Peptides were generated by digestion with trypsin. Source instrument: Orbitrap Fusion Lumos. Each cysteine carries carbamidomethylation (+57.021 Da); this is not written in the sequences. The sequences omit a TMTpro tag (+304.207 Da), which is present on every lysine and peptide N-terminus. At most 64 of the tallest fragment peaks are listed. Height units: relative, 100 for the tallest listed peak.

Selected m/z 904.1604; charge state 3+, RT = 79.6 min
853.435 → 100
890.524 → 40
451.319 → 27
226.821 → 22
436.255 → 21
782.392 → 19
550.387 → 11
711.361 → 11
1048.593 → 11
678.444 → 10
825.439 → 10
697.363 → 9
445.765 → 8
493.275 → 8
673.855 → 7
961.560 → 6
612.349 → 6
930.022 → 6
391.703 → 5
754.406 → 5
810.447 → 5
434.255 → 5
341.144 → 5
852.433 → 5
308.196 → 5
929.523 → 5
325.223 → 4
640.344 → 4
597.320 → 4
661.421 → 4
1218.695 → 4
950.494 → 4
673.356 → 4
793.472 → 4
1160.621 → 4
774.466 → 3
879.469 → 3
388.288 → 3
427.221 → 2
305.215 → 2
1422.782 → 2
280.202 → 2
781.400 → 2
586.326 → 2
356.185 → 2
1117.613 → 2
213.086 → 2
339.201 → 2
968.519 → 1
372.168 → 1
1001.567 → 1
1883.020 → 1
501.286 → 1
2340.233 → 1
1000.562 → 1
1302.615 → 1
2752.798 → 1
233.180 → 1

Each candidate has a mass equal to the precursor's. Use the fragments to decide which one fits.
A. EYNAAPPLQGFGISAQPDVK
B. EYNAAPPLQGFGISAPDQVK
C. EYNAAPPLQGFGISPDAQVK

Chosen: B (EYNAAPPLQGFGISAPDQVK).

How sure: very high
Peak identities: 213.086 -> int. PD, 305.215 -> cleaved tag, 308.196 -> int. PPL, 339.201 -> int. PLQ, 341.144 -> int. PDQ, 434.255 -> b1, 436.255 -> int. PPLQ, 445.765 -> y5(2+), 451.319 -> y1, 493.275 -> int. PPLQG, 550.387 -> y2, 597.320 -> b2, 640.344 -> int. PPLQGF, 661.421 -> y3-NH3, 678.444 -> y3, 711.361 -> b3, 754.406 -> a4, 782.392 -> b4, 793.472 -> y4, 825.439 -> a5, 853.435 -> b5, 890.524 -> y5, 929.523 -> y15(2+), 930.022 -> y15(2+) 13C, 950.494 -> b6, 961.560 -> y6, 1000.562 -> y17(2+), 1048.593 -> y7, 1160.621 -> b8, 1218.695 -> y9, 1422.782 -> y11